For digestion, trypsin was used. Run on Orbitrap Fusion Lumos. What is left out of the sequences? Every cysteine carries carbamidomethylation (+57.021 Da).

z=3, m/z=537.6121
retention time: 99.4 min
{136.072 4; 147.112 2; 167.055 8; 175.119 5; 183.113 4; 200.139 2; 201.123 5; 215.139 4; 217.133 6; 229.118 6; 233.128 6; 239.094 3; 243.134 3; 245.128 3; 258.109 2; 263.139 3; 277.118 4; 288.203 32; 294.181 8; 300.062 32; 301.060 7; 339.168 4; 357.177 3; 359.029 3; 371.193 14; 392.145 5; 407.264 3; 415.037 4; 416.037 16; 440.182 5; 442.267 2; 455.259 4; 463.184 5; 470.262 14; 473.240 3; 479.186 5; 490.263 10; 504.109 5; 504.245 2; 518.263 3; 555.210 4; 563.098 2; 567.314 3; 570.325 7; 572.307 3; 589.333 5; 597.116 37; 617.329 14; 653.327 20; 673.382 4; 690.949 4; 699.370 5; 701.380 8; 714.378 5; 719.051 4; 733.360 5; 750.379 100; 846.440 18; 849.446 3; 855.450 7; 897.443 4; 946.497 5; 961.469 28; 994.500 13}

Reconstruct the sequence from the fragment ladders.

The 3+ precursor ion, m/z 537.6121, has neutral mass 1609.814 Da.

y ladder as read from the C-terminus, with water plus a proton (19.018) as the base:
y1 175.119: +156.101 = R
y2 288.203: +113.084 = L/I
y4 490.263: +202.060 = a gap that may be A + M, or D + S (this step gives no order)
y5 653.327: +163.064 = Y
y6 750.379: +97.052 = P
y7 897.443: +147.064 = F
y8 994.500: +97.057 = P
How far from the last y ion to MH+? 616.32 = a gap, not read here

b ladder, read from the N-terminal end, beginning with a proton (1.007):
b2 243.134: +242.127 = a gap that may be E + L/I, or K + N (this step gives no order)
b3 371.193: +128.059 = Q
b4 470.262: +99.069 = V
b5 617.329: +147.067 = F
b6 714.378: +97.049 = P

Sequence with mass gaps: <242.127>QVFPFPY<202.060>LR. L is written for L/I.

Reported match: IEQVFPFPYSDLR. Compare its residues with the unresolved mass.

- IE: calculated 242.127, observed 242.127
- SD: calculated 202.059, observed 202.060
Peptide mass: 1609.814 Da (calculated).

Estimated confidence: very strong, 99%
Identified fragments: 175.119 y1+ +R; 288.203 y2+ +L; 490.263 y4+ +SD; 653.327 y5+ +Y; 750.379 y6+ +P; 897.443 y7+ +F; 994.500 y8+ +P; 243.134 b2+ +IE; 371.193 b3+ +Q; 470.262 b4+ +V; 617.329 b5+ +F; 714.378 b6+ +P; 473.240 y4-NH3+; 215.139 a2+; 442.267 a4+; 589.333 a5+; 217.133 int. FP-CO; 245.128 int. FP; 258.109 int. EQ; 339.168 int. EQV-H2O; 357.177 int. EQV; 463.184 int. PYSD; 504.245 int. EQVF
Looks chimeric with: IDFEYLFK, charge 2, m/z 537.78; its peaks: 147.112 y1+; 229.118 b2+; 294.181 y2+; 407.264 y3+; 570.325 y4+; 699.370 y5+; 846.440 y6+; 961.469 y7+